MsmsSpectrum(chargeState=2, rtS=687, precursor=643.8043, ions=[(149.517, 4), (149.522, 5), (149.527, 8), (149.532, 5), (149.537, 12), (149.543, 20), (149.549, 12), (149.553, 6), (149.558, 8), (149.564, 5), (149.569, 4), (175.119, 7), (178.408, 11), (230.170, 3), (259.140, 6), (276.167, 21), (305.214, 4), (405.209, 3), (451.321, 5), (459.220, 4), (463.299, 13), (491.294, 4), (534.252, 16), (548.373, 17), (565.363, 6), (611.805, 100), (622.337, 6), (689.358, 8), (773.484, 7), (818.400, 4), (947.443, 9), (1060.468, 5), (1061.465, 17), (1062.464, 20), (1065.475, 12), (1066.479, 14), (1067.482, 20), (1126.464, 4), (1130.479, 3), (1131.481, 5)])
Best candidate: [+304.2071]-WM[+15.9949]DEETR
Probability: 99%
Mods: a TMTpro tag on the N-terminus and oxidation on M2
Formula: C48[13C]7H84N12[15N]2O19S
Theoretical neutral mass: 1285.5933 Da
Share of listed intensity explained: 44%
Protein's organism: Homo sapiens
Observed mass: 1285.594 Da
Stretches of unproven order: M2-D3
Marked peaks:
175.12 y1
259.14 y2-NH3
276.17 y2
305.21 tag ion
405.21 y3
463.30 a1
491.29 b1
534.25 y4
611.81 precursor-CH4SO²⁺
689.36 b3-CH4SO
818.40 b4-CH4SO
947.44 b5-CH4SO

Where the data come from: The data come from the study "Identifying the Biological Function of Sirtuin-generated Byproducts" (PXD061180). Derived from Homo sapiens. Sample details: strain: HCT116; material: cell lysate; extract: soluble fraction after 48-58 °C heat gradient; multiplexed treatments: water control, O-acetyl-ADP-ribose, ADP-ribose, nicotinamide, NAD, AMP (1 mM each). Proteins were subjected to digestion with trypsin. Tandem mass spectra were obtained on Orbitrap Fusion Lumos by means of HCD fragmentation.